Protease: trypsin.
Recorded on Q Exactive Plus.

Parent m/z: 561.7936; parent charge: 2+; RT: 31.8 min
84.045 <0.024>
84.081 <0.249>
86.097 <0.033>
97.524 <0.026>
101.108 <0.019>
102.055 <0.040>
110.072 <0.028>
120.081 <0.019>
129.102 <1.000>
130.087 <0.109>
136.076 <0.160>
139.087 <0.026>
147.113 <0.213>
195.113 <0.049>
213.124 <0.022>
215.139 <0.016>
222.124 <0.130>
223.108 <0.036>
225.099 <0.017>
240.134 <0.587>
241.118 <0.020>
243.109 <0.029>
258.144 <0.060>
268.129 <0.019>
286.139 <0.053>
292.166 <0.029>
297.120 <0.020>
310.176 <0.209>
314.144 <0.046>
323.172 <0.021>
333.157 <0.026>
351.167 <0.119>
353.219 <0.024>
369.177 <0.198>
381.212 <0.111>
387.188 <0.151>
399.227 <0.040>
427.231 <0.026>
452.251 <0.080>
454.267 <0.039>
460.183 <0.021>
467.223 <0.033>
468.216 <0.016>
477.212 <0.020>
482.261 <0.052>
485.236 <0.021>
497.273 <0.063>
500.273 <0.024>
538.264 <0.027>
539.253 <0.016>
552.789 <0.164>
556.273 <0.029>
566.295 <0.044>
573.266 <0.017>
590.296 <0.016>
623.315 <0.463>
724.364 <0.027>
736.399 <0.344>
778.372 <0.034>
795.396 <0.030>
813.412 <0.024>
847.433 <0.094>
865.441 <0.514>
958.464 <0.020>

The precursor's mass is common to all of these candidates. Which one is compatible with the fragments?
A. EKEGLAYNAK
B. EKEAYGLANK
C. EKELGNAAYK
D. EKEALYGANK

EKELGNAAYK, listed as C. b and y ion matches: 7 for A, 6 for B, 13 for C and 6 for D.

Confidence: 0.99
Fragment ions:
- 84.05: Imm-E-H2O
- 84.08: Imm-K-NH3
- 86.10: Imm-L/I
- 101.11: Imm-K
- 102.06: a1
- 129.10: y1-H2O
- 130.09: y1-NH3
- 136.08: Imm-Y
- 147.11: y1
- 240.13: b2-H2O
- 241.12: b2-NH3
- 243.11: internal GNA
- 258.14: b2
- 292.17: y2-H2O
- 310.18: y2
- 314.14: internal GNAA
- 369.18: b3-H2O
- 381.21: y3
- 387.19: b3
- 452.25: y4
- 482.26: b4-H2O
- 497.27: y9 2+
- 500.27: b4
- 552.79: prec-H2O 2+
- 566.30: y5
- 623.32: y6
- 724.36: b7-H2O
- 736.40: y7
- 795.40: b8-H2O
- 813.41: b8
- 847.43: y8-H2O
- 865.44: y8
- 958.46: b9-H2O